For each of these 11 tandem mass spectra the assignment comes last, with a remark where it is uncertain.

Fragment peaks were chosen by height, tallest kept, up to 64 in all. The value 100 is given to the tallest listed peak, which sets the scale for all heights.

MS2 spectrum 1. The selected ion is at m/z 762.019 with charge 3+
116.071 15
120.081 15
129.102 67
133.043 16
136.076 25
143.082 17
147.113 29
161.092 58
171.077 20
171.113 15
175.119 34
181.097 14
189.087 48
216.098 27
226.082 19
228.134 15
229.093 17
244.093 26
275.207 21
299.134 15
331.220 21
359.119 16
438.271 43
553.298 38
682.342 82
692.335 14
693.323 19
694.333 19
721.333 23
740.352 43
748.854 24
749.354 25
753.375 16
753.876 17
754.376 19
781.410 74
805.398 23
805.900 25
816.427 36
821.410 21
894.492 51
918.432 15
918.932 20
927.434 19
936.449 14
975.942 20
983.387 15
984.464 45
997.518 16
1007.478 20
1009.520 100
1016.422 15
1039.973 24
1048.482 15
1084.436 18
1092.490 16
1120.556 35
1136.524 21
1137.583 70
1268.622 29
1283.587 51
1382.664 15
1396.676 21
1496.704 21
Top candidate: TSQNS(fo)ELNNMQDLVEDYKK
Probability: 85%
Close rivals: other (15%)
PTMs: formylation on S5 | Calculated mass: 2283.0325 Da | Observed mass: 2283.035 Da
Ions assigned: 147.113 is y1, 275.207 is y2, 438.271 is y3, 553.298 is y4, 682.342 is y5, 781.410 is y6, 894.492 is y7, 1009.520 is y8, 1137.583 is y9, 1268.622 is y10, 1382.664 is y11, 1496.704 is y12, 748.854 is y12++, 805.398 is y13++, 927.434 is y15++, 1048.482 is y17++, 189.087 is b2, 1016.422 is b9, 129.102 is y1-H2O, 1120.556 is y9-NH3, 918.432 is y15-H2O++, 975.942 is y16-NH3++, 1039.973 is y17-NH3++, 171.077 is b2-H2O, 299.134 is b3-H2O, 161.092 is a2, 216.098 is int SQ, 228.134 is int LN, 229.093 is int NN, 244.093 is int QD, 359.119 is int NS(fo)E, 136.076 is immonium Y, 749.354 is y12++ isotope, 805.900 is y13++ isotope, 918.932 is y15-H2O++ isotope

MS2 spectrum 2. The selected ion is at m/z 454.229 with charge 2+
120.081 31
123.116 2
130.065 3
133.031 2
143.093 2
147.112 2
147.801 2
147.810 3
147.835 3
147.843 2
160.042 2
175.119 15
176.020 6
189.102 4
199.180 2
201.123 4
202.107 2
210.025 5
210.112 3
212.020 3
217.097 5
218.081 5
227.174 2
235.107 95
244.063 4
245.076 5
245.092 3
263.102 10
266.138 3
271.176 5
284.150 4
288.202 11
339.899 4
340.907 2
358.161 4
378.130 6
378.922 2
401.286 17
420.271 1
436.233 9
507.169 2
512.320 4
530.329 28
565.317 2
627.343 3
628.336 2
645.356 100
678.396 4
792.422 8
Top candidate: N(deam)FDEILR
Probability: 99%
PTMs: deamidation on N1 | Calculated mass: 906.4447 Da | Observed mass: 906.443 Da
Ions assigned: 175.119 is y1, 288.202 is y2, 401.286 is y3, 530.329 is y4, 645.356 is y5, 792.422 is y6, 263.102 is b2, 378.130 is b3, 507.169 is b4, 271.176 is y2-NH3, 512.320 is y4-H2O, 627.343 is y5-H2O, 245.092 is b2-H2O, 235.107 is a2, 199.180 is int IL-CO, 227.174 is int IL, 245.076 is int DE, 358.161 is int DEI, 120.081 is immonium F

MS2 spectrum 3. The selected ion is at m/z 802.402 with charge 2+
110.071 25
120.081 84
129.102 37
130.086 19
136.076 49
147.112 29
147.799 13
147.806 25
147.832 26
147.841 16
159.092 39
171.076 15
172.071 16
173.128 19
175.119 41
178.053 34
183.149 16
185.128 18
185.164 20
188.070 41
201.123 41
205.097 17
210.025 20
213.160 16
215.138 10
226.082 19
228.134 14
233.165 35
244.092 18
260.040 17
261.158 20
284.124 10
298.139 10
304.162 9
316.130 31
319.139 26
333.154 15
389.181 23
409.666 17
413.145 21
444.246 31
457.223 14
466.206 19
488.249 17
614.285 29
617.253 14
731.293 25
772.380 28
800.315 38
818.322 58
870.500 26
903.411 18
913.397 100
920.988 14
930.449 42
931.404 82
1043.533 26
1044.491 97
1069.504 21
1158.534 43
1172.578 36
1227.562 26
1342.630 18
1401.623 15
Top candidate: GNFLELSAAAS(fo)APAEK
Probability: 80%
Close rivals: other (20%)
Observed mass: 1602.789 Da
Ions assigned: 147.112 is y1, 444.246 is y4, 772.380 is y8, 930.449 is y10, 1043.533 is y11, 1172.578 is y12, 172.071 is b2, 319.139 is b3, 129.102 is y1-H2O, 130.086 is y1-NH3, 120.081 is immonium F

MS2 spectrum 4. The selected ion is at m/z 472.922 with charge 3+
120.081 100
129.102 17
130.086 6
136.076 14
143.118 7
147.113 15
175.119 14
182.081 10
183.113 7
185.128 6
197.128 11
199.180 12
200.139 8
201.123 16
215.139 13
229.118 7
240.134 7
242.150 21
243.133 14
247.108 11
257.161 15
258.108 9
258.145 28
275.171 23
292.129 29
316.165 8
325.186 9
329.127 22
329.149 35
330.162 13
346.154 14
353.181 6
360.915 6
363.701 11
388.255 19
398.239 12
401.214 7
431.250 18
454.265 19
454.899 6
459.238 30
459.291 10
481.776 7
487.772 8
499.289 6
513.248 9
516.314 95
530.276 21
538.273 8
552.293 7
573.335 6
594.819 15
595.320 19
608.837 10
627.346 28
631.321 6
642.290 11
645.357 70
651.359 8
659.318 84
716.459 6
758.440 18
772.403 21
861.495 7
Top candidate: C(cam)K(cam)LAELEGALQK
Probability: 55%
Close rivals: (cam)-C(cam)KLAELEGALQK (20%); other (25%)
Observed mass: 1415.744 Da
Ions assigned, taking the likeliest candidate: 147.113 is y1, 275.171 is y2, 388.255 is y3, 459.291 is y4, 516.314 is y5, 645.357 is y6, 758.440 is y7, 346.154 is b2, 459.238 is b3, 530.276 is b4, 659.318 is b5, 330.162 is b5++, 772.403 is b6, 129.102 is y1-H2O, 130.086 is y1-NH3, 257.161 is y2-H2O, 258.145 is y2-NH3, 499.289 is y5-NH3, 627.346 is y6-H2O, 329.127 is b2-NH3, 513.248 is b4-NH3, 642.290 is b5-NH3, 631.321 is a5, 185.128 is int LA, 215.139 is int EL-CO, 242.150 is int LQ, 243.133 is int EL, 258.108 is int EGA

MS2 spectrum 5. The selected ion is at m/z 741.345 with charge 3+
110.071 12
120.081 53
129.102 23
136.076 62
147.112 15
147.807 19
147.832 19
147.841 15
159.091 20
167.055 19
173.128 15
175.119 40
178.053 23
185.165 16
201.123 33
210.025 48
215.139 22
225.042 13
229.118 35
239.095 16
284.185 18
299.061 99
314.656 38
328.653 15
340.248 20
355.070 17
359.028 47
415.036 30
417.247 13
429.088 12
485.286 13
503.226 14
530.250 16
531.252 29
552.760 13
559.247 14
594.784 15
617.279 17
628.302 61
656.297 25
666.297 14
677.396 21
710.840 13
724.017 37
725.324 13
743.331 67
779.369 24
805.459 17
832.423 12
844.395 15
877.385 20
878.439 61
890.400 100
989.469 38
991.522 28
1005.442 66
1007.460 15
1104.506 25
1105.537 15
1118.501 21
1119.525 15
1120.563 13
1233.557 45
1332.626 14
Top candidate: YGGLHFSDQVEVFS(fo)PPGSDR
Probability: 35%
Close rivals: other (65%)
Observed mass: 2221.013 Da
Ions assigned: 175.119 is y1, 531.252 is y5, 628.302 is y6, 314.656 is y6++, 743.331 is y7, 890.400 is y8, 989.469 is y9, 1118.501 is y10, 877.385 is b8, 1005.442 is b9, 503.226 is b9++, 1104.506 is b10, 552.760 is b10++, 1233.557 is b11, 617.279 is b11++, 1332.626 is b12, 725.324 is y7-H2O, 201.123 is int VE-CO, 229.118 is int VE, 110.071 is immonium H, 120.081 is immonium F, 136.076 is immonium Y

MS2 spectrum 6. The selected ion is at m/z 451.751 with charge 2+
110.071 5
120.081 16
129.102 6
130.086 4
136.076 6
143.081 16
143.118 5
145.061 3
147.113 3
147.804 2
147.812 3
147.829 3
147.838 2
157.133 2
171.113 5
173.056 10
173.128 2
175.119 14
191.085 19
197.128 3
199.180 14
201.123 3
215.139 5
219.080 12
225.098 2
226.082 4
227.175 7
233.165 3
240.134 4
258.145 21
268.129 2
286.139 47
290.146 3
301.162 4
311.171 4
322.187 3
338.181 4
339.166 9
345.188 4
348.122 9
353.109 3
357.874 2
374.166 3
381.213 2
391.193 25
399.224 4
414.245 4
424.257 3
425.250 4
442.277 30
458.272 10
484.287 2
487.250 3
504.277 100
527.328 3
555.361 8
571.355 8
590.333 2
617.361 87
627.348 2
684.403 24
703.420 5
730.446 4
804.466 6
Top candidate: DGLILTS(fo)R
Probability: 85%
Close rivals: other (15%)
PTMs: formylation on S7 | Calculated mass: 901.4869 Da | Observed mass: 901.487 Da
Ions assigned: 175.119 is y1, 290.146 is y2, 391.193 is y3, 504.277 is y4, 617.361 is y5, 730.446 is y6, 173.056 is b2, 286.139 is b3, 399.224 is b4, 374.166 is y3-NH3, 487.250 is y4-NH3, 268.129 is b3-H2O, 381.213 is b4-H2O, 145.061 is a2, 258.145 is a3, 143.118 is int GL-CO, 171.113 is int GL, 197.128 is int LT-H2O, 199.180 is int LI-CO, 215.139 is int LT, 227.175 is int LI

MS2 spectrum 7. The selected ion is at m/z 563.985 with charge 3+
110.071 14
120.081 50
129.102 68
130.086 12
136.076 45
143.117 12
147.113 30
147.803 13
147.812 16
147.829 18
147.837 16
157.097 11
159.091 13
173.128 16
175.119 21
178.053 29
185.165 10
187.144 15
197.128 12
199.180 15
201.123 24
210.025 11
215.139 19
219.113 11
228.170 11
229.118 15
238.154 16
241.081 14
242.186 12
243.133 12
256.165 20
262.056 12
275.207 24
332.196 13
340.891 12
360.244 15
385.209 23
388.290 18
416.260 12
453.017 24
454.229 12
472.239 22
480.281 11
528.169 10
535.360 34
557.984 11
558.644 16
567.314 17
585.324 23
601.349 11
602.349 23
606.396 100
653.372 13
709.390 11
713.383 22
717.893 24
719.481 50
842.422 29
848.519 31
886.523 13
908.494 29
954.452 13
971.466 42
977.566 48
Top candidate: (fo)-KVESLQEEIAFLKK
Probability: 90%
PTMs: formylation on the N-terminus | Calculated mass: 1688.9349 Da | Observed mass: 1688.933 Da
Ions assigned: 147.113 is y1, 275.207 is y2, 388.290 is y3, 535.360 is y4, 606.396 is y5, 719.481 is y6, 360.244 is y6++, 848.519 is y7, 977.566 is y8, 653.372 is y11++, 717.893 is y12++, 157.097 is b1, 256.165 is b2, 385.209 is b3, 472.239 is b4, 585.324 is b5, 713.383 is b6, 842.422 is b7, 971.466 is b8, 130.086 is y1-NH3, 480.281 is y8-H2O++, 601.349 is y10-NH3++, 238.154 is b2-H2O, 454.229 is b4-H2O, 567.314 is b5-H2O, 129.102 is a1, 228.170 is a2, 557.984 is p-H2O+++, 173.128 is int SL-CO, 201.123 is int SL, 215.139 is int EI-CO, 219.113 is int AF, 229.118 is int VE, 242.186 is int LK, 243.133 is int EI, 332.196 is int IAF, 120.081 is immonium F

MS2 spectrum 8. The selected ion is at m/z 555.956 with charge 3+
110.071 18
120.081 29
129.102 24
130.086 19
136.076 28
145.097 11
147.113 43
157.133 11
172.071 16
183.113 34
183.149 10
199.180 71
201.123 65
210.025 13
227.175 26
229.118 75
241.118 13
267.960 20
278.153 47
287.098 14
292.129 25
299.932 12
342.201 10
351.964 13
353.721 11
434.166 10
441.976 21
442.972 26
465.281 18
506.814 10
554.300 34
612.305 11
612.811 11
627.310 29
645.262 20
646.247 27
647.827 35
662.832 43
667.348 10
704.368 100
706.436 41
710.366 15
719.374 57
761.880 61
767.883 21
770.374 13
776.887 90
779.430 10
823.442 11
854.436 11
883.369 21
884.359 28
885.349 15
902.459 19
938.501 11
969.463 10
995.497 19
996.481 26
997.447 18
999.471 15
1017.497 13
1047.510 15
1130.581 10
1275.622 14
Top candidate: none found
Observed mass: 1664.846 Da

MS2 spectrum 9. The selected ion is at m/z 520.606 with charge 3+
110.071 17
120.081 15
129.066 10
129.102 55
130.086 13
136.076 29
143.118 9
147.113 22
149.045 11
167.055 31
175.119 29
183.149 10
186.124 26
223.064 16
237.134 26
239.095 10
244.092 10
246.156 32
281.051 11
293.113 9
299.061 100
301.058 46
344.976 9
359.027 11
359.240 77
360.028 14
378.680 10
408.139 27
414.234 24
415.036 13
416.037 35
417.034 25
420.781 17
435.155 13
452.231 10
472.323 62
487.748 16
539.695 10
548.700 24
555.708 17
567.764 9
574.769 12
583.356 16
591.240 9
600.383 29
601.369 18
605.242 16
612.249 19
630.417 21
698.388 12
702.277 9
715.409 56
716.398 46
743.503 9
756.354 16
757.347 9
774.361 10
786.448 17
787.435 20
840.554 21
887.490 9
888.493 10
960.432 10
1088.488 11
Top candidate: GKTEQ(deam)QTADQLLAR
Probability: 55%
Close rivals: GKTEQQ(deam)TADQLLAR (45%)
Observed mass: 1558.796 Da
Ions assigned, taking the likeliest candidate: 175.119 is y1, 246.156 is y2, 359.240 is y3, 472.323 is y4, 600.383 is y5, 715.409 is y6, 786.448 is y7, 887.490 is y8, 186.124 is b2, 774.361 is b7, 960.432 is b9, 1088.488 is b10, 583.356 is y5-NH3, 698.388 is y6-NH3, 756.354 is b7-H2O, 378.680 is b7-H2O++, 888.493 is y8 isotope

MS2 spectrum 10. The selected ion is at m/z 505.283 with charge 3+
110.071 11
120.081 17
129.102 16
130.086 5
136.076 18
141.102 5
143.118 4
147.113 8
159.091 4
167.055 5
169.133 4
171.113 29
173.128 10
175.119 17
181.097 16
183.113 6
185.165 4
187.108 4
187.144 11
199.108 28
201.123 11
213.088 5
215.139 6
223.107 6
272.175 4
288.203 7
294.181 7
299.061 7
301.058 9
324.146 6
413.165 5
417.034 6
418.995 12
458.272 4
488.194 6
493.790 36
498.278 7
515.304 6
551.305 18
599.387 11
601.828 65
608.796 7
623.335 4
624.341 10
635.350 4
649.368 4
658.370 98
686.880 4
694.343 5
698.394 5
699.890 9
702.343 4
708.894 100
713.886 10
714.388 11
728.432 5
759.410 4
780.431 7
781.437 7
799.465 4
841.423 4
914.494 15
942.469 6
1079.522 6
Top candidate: PTITDASLSLPSRR
Probability: 99%
PTMs: none | Calculated mass: 1512.8260 Da | Observed mass: 1512.827 Da
Ions assigned: 175.119 is y1, 515.304 is y4, 458.272 is y8++, 493.790 is y9++, 551.305 is y10++, 601.828 is y11++, 658.370 is y12++, 708.894 is y13++, 199.108 is b2, 498.278 is y4-NH3, 698.394 is y6-NH3, 649.368 is y12-H2O++, 699.890 is y13-H2O++, 181.097 is b2-H2O, 294.181 is b3-H2O, 171.113 is a2, 173.128 is int SL-CO, 183.113 is int SL-H2O, 187.144 is int TI-CO, 201.123 is int SL, 215.139 is int TI

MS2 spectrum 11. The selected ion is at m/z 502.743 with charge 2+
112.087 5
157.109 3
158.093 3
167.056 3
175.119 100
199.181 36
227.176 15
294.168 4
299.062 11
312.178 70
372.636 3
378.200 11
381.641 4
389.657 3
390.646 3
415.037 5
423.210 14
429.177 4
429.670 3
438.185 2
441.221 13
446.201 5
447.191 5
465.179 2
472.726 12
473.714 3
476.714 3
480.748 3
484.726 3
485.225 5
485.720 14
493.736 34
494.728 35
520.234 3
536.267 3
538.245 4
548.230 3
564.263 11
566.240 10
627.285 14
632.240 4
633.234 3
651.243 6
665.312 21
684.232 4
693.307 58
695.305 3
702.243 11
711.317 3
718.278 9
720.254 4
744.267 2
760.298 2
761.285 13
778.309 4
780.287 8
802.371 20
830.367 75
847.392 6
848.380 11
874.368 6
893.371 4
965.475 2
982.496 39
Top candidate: LLEGEEHR + a sodium ion in place of a proton (+21.982 Da) (site open)
Probability: 90%
Observed mass: 1003.471 Da
Ions assigned: 175.119 is y1, 312.178 is y2, 441.221 is y3, 627.285 is y5, 778.309 is y6, 389.657 is y6++, 446.201 is y7++, 227.176 is b2, 378.200 is b3, 564.263 is b5, 693.307 is b6, 830.367 is b7, 157.109 is y1-H2O, 158.093 is y1-NH3, 294.168 is y2-H2O, 423.210 is y3-H2O, 760.298 is y6-H2O, 761.285 is y6-NH3, 874.368 is y7-NH3, 199.181 is a2, 536.267 is a5, 665.312 is a6, 802.371 is a7, 493.736 is p-H2O++, 112.087 is immonium R-NH3

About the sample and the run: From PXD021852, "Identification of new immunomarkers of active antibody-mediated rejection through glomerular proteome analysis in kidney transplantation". The sample analysed here came from Homo sapiens. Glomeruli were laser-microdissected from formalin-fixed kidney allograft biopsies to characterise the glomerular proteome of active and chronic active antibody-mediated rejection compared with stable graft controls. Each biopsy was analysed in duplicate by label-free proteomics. Protease: trypsin. These spectra were measured on Orbitrap Fusion Lumos.